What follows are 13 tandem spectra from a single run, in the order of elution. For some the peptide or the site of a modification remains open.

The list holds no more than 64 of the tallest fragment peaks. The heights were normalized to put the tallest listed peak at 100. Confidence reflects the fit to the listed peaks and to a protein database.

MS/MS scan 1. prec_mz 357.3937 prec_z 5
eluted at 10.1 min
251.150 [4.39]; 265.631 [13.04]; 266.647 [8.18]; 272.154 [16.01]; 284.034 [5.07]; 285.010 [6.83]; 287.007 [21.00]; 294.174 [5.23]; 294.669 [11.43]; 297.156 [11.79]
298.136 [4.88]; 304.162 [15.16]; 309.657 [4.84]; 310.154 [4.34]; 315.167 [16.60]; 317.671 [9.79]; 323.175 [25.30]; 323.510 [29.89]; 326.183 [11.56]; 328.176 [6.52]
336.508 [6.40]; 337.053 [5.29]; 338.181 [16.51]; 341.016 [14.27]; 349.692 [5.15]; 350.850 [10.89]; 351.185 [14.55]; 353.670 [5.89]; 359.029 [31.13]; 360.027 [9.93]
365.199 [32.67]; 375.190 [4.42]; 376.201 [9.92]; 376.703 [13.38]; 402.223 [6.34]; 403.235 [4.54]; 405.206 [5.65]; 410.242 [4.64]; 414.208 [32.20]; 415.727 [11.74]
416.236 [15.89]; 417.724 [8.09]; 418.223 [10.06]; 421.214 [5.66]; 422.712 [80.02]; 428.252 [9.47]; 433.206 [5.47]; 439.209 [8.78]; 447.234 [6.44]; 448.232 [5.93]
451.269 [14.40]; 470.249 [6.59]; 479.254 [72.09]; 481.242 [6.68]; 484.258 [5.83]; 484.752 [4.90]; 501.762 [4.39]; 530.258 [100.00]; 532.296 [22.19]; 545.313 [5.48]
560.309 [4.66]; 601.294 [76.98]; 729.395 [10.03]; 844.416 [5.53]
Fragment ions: nothing assigned
Interpretation: no reliable match

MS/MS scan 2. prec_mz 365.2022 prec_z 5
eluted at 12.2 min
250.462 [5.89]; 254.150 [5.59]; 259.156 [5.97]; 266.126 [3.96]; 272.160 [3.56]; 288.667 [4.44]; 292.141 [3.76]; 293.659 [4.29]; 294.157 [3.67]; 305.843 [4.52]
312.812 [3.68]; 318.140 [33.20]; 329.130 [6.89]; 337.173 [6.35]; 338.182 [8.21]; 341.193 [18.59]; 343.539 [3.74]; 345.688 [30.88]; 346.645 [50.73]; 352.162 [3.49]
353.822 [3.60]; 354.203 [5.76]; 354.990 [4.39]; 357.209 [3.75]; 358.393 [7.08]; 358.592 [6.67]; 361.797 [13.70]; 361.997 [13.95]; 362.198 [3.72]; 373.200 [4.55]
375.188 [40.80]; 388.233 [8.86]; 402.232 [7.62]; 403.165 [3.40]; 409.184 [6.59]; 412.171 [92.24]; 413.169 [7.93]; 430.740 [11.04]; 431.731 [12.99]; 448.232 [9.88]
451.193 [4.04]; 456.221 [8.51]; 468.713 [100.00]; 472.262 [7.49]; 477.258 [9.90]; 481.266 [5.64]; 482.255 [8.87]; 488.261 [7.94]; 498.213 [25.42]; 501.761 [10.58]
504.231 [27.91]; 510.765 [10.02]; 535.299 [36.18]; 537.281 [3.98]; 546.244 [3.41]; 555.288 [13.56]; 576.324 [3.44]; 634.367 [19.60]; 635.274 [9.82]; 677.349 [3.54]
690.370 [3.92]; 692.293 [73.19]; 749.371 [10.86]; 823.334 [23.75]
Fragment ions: nothing assigned
Interpretation: none found
Several fragments fit a peptide of similar m/z: NKPHVNIGTIGHVDHGK, 5+, precursor 365.40. Ions: 341.19 is y3 | 456.22 is y4 | 477.26 is b4 | 555.29 is y5 | 576.32 is b5 | 690.37 is b6 | 749.37 is y7

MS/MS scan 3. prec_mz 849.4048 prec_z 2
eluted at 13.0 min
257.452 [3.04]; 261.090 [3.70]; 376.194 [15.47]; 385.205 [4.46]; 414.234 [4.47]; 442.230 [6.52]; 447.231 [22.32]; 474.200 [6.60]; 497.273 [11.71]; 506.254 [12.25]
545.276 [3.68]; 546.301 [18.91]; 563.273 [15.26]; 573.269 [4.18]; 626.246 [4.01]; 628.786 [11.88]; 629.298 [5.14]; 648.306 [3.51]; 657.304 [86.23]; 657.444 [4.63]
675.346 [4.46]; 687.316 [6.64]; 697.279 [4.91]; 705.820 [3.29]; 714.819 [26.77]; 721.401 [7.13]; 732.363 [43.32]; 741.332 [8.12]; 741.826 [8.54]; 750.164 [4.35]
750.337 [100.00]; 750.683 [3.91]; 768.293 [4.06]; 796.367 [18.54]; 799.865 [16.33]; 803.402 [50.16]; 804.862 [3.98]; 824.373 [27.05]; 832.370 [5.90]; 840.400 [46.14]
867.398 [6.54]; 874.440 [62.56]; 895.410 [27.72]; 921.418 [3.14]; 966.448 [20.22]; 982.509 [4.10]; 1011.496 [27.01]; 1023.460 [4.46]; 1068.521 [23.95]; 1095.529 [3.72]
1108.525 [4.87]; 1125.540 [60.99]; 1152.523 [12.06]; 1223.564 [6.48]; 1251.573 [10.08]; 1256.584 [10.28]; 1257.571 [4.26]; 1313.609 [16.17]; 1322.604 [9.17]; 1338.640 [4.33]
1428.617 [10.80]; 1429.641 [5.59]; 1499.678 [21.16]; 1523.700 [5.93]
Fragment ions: nothing assigned
Interpretation: no reliable match

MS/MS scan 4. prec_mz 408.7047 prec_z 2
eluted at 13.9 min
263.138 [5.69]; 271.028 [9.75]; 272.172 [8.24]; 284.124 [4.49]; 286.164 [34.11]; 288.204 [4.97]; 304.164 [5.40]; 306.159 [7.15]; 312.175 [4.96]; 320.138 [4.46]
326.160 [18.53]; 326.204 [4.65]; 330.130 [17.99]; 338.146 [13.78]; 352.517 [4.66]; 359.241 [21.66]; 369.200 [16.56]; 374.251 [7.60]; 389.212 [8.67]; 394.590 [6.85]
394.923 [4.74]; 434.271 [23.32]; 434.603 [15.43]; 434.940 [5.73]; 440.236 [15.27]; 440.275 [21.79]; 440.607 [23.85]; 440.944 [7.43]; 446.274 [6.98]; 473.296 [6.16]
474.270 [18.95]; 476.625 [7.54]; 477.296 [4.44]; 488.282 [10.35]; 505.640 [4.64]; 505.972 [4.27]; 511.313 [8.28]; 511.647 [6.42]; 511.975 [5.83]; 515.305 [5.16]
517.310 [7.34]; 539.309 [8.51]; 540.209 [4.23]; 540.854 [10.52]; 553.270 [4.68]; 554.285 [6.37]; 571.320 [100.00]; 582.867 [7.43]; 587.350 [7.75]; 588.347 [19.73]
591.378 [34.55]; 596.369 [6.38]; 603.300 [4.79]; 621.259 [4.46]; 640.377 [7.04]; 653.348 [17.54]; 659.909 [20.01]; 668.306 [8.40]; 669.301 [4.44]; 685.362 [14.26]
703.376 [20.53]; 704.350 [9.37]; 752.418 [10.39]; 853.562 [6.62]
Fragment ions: 288.20 is y2 | 359.24 is y3 | 474.27 is y4 | 571.32 is y5 | 286.16 is y5 2+ | 685.36 is y6 | 284.12 is int(PDA)
Interpretation: MNPDALR (very likely, 90%)
Probably mixed in: HAEDSVVVVDR, 3+, precursor 409.21. Ions: 338.15 is b3 | 389.21 is y3 | 488.28 is y4 | 540.21 is b5 | 587.35 is y5

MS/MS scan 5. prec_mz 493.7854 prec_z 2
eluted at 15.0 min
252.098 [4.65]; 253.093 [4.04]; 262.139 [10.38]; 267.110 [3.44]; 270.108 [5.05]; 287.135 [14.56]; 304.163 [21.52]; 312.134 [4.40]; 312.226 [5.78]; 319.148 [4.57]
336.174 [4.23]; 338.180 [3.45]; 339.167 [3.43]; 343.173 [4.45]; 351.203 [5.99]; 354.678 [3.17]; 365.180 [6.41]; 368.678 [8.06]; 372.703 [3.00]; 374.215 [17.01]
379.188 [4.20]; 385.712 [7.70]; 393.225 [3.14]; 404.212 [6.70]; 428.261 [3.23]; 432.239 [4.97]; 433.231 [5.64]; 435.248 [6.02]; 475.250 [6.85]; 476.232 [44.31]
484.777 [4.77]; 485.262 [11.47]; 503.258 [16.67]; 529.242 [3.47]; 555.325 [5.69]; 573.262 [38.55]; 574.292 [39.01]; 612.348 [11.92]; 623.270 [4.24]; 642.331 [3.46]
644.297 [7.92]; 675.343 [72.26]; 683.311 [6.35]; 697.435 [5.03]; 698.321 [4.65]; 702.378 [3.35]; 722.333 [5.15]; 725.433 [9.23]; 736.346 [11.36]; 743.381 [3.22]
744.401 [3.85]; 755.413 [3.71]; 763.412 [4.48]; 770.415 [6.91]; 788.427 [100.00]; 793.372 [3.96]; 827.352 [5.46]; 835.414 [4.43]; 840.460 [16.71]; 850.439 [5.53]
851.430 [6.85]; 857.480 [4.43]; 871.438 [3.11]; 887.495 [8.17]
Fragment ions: 374.22 is y4 | 503.26 is y5 | 574.29 is y6 | 675.34 is y7 | 788.43 is y8 | 887.50 is y9 | 312.23 is b3 | 770.42 is y8-H2O | 385.71 is y8-H2O 2+ | 435.25 is y9-H2O 2+ | 484.78 is precursor-H2O 2+
Interpretation: VVLTAEGAAR (very likely, 90%)

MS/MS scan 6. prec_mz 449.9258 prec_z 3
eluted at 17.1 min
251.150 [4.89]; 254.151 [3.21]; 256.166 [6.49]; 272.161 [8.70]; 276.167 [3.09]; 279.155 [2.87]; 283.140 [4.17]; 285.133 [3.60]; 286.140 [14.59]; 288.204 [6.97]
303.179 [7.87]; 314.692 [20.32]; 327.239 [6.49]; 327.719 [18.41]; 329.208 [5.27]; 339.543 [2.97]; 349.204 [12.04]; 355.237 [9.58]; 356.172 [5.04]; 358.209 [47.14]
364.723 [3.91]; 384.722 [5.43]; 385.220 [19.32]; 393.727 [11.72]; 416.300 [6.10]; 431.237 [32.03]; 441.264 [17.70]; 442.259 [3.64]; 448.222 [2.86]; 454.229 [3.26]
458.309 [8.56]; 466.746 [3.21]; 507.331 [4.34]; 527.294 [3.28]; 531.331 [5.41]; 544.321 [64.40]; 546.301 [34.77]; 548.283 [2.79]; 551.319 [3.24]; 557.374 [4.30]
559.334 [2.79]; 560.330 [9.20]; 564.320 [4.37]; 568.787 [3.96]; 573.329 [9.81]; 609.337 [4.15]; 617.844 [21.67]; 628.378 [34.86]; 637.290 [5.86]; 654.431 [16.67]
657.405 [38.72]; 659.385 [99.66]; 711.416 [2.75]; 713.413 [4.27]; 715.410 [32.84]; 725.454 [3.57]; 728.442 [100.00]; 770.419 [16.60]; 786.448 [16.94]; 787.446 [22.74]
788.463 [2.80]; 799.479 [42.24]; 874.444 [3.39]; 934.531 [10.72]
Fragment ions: 934.53 is y8 | 560.33 is y10 2+ | 617.84 is y11 2+ | 286.14 is b3 | 874.44 is b8 | 551.32 is y10-H2O 2+
Interpretation: IDGKFQGQIITK (toss-up, 45%)
Probably mixed in: VAALLQQR, 2+, precursor 449.78. Ions: 303.18 is y2 | 355.24 is b4 | 431.24 is y3 | 544.32 is y4 | 657.41 is y5 | 728.44 is y6 | 799.48 is y7

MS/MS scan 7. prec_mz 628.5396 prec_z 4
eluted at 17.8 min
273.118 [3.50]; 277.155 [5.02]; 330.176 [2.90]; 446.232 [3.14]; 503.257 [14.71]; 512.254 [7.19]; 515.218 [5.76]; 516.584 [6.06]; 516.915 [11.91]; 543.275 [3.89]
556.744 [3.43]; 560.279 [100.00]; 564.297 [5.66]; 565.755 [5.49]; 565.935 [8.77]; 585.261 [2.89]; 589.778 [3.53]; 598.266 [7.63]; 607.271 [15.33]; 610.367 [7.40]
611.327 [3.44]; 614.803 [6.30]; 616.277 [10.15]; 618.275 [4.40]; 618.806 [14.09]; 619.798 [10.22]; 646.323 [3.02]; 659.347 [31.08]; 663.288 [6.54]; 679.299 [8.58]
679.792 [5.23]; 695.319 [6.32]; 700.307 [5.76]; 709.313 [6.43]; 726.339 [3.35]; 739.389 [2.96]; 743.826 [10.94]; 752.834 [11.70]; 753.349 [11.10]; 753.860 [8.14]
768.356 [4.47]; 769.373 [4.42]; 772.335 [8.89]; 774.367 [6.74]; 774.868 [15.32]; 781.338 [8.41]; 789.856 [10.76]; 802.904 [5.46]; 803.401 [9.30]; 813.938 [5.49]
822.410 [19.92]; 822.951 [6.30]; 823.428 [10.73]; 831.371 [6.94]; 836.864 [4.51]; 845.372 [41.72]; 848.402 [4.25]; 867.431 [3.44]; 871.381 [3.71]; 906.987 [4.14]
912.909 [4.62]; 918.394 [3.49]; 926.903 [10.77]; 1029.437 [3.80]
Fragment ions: nothing assigned
Interpretation: no reliable match

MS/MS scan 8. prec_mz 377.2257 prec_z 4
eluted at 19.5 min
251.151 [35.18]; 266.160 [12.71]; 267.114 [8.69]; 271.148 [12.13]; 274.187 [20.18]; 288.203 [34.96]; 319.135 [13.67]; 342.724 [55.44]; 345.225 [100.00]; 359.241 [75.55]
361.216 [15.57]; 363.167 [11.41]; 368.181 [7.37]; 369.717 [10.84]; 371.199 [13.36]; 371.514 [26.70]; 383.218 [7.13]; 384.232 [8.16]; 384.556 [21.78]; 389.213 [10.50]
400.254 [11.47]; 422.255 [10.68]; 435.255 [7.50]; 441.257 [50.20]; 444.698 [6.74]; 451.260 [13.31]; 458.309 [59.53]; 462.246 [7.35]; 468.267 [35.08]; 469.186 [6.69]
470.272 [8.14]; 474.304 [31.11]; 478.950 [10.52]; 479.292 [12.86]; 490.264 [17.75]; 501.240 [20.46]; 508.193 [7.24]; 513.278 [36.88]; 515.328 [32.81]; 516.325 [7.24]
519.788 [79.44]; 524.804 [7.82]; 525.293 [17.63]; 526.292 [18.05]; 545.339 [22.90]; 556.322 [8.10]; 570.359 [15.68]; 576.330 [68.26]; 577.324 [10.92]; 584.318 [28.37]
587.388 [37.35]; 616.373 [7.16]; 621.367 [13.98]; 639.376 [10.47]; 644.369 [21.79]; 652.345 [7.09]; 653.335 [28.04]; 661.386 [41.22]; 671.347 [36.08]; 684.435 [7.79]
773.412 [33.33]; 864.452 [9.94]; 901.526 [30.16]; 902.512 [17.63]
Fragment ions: nothing assigned
Interpretation: none found

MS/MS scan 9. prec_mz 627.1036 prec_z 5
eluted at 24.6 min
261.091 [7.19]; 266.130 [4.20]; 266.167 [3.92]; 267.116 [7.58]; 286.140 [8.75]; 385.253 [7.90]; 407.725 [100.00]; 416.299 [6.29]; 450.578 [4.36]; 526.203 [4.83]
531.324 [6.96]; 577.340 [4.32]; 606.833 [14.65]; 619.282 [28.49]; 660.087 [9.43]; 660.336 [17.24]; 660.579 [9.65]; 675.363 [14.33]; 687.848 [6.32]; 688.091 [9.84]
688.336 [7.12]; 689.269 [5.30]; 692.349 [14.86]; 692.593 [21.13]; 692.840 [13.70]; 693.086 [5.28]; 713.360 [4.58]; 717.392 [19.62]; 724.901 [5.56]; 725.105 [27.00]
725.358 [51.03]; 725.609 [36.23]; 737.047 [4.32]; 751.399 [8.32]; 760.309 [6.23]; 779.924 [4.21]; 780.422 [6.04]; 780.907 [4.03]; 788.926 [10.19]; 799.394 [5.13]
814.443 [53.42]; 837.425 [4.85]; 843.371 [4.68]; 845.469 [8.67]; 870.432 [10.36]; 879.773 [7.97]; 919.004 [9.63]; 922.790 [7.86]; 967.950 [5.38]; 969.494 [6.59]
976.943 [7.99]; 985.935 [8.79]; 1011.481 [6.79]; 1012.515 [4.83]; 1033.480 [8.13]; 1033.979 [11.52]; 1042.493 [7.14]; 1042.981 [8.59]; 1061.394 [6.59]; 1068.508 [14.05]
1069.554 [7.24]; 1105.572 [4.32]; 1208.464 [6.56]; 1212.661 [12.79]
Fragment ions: nothing assigned
Interpretation: no reliable match
Several fragments fit a peptide of similar m/z: AYMEGAHYANGEFIQVHPTSIPGEDKLR, 5+, precursor 626.91. Ions: 416.30 is y3 | 531.32 is y4 | 717.39 is y6 | 760.31 is b7 | 814.44 is y7 | 1212.66 is y11

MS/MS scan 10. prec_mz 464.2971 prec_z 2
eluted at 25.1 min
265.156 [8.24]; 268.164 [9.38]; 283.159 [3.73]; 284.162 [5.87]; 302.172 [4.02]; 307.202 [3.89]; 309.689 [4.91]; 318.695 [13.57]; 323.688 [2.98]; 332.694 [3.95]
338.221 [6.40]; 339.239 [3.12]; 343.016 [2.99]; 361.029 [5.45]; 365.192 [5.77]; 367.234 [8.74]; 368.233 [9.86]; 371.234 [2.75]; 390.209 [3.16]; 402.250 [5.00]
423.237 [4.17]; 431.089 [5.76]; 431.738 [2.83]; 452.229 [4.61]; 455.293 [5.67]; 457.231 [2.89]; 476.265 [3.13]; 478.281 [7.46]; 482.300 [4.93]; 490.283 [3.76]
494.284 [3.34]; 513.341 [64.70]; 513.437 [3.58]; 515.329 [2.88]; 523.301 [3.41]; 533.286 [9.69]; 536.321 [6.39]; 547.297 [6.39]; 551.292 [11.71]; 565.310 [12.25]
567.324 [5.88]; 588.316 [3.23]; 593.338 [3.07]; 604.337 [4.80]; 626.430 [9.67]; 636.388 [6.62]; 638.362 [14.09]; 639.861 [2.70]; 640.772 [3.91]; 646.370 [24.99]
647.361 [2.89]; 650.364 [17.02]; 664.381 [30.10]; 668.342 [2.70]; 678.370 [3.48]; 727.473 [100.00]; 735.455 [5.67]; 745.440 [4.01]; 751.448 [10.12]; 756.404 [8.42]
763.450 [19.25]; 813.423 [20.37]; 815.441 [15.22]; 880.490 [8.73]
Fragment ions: 513.34 is y5 | 626.43 is y6 | 727.47 is y7 | 302.17 is b3 | 284.16 is b3-H2O | 455.29 is precursor-H2O 2+ | 268.16 is int(LPG) | 367.23 is int(PGIV)
Interpretation: TVTLPGIVK (toss-up, 40%)

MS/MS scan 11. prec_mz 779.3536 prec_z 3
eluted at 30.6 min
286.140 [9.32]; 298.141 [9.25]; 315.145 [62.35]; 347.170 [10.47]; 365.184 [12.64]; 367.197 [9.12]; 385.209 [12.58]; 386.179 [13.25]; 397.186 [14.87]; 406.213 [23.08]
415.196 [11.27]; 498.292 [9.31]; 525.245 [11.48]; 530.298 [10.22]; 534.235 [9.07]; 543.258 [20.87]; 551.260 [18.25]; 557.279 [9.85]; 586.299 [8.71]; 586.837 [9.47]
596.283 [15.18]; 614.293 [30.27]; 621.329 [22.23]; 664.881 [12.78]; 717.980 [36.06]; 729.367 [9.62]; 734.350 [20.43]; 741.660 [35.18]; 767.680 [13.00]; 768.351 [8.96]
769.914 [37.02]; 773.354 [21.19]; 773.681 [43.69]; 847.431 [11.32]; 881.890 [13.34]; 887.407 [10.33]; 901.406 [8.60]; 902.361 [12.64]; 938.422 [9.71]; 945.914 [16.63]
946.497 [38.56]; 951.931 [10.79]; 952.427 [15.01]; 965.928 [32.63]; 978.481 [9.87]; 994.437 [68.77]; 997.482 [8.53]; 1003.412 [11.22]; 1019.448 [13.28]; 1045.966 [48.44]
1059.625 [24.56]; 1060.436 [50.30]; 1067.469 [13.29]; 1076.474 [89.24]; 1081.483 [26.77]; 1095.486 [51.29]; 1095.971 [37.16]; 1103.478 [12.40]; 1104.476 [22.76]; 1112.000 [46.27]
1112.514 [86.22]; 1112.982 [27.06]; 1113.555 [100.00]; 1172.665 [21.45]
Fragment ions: nothing assigned
Interpretation: no peptide assigned

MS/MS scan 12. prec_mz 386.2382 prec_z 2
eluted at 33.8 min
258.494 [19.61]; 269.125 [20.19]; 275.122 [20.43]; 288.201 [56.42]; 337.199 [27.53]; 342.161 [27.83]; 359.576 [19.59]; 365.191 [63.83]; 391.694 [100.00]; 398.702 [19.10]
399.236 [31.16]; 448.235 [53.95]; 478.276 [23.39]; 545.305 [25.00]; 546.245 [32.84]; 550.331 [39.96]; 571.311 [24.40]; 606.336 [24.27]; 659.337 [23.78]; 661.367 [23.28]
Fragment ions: nothing assigned
Interpretation: unknown

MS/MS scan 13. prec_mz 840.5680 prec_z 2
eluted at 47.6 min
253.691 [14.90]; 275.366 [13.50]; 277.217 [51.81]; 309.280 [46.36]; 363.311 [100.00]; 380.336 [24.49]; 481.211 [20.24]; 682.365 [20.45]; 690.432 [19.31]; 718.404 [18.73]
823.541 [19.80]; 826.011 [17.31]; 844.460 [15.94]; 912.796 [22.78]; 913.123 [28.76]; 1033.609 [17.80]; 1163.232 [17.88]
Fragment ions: nothing assigned
Interpretation: no confident match

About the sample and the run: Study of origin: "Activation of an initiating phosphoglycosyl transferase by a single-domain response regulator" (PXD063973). The sample originates from Myxococcus xanthus DK 1622. The sample: strain: DK1622 background; material: cells. Proteolysis: trypsin. Fragment spectra were generated by HCD and measured on Orbitrap Exploris 480.